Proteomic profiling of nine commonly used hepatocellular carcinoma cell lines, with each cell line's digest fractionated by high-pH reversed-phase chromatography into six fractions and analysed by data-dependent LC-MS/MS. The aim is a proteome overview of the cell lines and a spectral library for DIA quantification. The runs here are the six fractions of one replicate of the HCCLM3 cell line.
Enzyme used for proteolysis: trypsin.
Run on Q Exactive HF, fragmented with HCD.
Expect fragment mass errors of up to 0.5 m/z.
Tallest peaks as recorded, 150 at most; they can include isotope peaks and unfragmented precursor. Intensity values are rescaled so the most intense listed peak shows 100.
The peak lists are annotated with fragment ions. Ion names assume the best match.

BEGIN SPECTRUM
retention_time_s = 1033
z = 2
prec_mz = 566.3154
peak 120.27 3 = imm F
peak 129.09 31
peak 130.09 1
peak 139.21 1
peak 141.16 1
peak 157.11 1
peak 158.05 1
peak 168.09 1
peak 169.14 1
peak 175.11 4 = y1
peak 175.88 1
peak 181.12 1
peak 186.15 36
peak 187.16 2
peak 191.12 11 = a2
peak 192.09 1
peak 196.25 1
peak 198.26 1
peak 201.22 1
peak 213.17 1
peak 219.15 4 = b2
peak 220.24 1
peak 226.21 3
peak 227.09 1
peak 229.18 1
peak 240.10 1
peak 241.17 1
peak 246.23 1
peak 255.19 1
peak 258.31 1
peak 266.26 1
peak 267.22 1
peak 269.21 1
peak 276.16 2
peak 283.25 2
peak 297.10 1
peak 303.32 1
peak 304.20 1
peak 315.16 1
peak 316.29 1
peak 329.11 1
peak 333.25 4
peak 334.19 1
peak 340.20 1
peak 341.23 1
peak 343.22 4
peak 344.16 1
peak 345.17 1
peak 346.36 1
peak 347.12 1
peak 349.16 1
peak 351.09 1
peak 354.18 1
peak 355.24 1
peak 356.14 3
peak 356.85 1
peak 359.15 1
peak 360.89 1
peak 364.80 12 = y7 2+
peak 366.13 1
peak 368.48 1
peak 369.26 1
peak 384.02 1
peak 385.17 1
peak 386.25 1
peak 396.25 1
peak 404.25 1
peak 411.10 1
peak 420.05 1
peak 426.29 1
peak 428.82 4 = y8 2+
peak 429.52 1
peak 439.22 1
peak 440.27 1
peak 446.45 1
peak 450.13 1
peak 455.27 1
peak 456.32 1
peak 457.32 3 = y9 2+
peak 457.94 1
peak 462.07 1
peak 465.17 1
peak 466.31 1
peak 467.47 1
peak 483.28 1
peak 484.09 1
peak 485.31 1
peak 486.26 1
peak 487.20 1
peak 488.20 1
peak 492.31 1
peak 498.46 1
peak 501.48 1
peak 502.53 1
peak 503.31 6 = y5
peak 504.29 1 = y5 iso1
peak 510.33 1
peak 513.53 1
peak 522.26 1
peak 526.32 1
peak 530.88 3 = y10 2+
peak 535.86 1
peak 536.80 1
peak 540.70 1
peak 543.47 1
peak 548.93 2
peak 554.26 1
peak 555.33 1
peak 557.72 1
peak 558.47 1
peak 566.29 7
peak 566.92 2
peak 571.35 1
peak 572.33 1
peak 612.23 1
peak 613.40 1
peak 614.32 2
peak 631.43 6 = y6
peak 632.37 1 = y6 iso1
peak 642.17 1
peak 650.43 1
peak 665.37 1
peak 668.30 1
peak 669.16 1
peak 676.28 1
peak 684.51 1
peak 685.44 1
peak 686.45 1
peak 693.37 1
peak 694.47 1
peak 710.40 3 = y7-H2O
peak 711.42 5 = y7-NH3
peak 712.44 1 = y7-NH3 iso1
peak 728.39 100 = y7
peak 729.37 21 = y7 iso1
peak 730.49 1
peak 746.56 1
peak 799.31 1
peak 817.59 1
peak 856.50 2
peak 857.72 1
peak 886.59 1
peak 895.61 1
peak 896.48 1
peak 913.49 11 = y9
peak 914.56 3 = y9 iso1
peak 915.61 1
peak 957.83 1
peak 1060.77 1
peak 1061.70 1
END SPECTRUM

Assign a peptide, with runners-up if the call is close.
AFGKPQGTVAR [99%]

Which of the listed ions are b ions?
b2.

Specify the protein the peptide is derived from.
Ribosomal protein uL16-like (RPL10L, Q96L21), residues 118 to 128 (not unique: other genes encoding it, 1).